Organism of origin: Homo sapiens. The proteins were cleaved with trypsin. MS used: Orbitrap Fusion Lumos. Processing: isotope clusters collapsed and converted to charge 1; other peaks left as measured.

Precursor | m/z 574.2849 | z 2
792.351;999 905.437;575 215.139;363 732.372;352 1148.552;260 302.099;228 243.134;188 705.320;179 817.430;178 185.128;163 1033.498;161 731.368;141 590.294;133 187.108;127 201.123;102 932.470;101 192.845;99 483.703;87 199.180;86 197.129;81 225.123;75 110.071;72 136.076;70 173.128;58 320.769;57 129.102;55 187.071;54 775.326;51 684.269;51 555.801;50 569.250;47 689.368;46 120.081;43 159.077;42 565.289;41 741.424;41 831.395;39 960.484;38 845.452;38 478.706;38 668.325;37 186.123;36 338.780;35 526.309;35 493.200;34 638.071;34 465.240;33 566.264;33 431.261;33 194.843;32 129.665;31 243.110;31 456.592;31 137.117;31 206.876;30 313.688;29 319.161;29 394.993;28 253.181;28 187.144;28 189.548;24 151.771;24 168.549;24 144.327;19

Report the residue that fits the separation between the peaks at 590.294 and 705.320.
The interval measures 115.026 and matches aspartate (D), residue mass 115.027.

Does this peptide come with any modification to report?
Yes, record a heavy SILAC label on R9.

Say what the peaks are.
185.13,y1 +R[+10.0083]
590.29,y4 +NQY
705.32,y5 +D
792.35,y6 +S
905.44,y7 +I
243.13,b2 +EL
775.33,y6-NH3
225.12,b2-H2O
215.14,a2
173.13,int(IS-CO)
201.12,int(IS)
243.11,int(NQ)
136.08,immonium Y

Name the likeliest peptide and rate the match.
{"ELISDNQYR[+10.0083]": "99%"}